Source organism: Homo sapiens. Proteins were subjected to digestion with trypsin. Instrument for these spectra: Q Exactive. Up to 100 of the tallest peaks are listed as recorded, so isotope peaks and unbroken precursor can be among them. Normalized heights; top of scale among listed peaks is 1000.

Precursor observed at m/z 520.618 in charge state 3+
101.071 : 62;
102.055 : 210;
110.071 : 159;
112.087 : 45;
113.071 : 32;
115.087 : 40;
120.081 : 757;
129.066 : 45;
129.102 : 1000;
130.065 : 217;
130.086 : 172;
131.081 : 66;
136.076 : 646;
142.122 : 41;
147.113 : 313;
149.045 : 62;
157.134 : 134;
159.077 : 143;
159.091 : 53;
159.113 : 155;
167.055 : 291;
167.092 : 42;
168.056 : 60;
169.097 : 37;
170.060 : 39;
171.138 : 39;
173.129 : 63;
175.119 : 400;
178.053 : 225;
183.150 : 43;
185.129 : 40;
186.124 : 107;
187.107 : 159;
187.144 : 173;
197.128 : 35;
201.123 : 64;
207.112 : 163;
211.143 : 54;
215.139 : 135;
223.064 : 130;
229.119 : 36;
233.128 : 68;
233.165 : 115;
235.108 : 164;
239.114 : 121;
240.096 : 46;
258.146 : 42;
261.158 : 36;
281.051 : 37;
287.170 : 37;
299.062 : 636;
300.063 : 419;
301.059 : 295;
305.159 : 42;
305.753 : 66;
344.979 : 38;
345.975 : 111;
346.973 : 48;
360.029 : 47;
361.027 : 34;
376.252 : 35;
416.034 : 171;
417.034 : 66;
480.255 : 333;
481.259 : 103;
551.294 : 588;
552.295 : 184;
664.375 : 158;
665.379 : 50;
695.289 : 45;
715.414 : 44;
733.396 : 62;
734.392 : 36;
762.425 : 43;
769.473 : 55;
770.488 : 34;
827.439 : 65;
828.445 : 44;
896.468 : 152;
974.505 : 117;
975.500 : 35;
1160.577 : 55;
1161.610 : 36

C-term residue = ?
Arginine [R].

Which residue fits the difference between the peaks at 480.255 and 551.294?
The spacing comes out at 71.039. That corresponds to alanine (A), residue mass 71.037.

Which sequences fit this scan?
ITGKWFYIASAFR - 99%

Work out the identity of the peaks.
120.081 immonium F, 136.076 immonium Y, 551.294 y5, 175.119 y1, 480.255 y4, 552.295 y5 isotope, 187.144 a2, 664.375 y6, 896.468 b7, 215.139 b2, 974.505 y8, 481.259 y4 isotope, 827.439 y7, 733.396 b6, 1160.577 y9, 159.091 immonium W, 665.379 y6 isotope, 112.087 immonium R-17, 828.445 y7 isotope, 305.159 y2-17, 287.170 TGK internal, 975.500 y8 isotope, 197.128 b2-18

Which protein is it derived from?
Alpha-1-acid glycoprotein 2 (ORM2, P19652), residues 39 to 51 (other genes whose proteins hold it: 1).

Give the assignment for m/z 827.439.
m/z 827.439 is y7: the last 7 residues (YIASAFR), charge 1+.

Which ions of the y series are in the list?
y1, y4, y5, y6, y7, y8 and y9.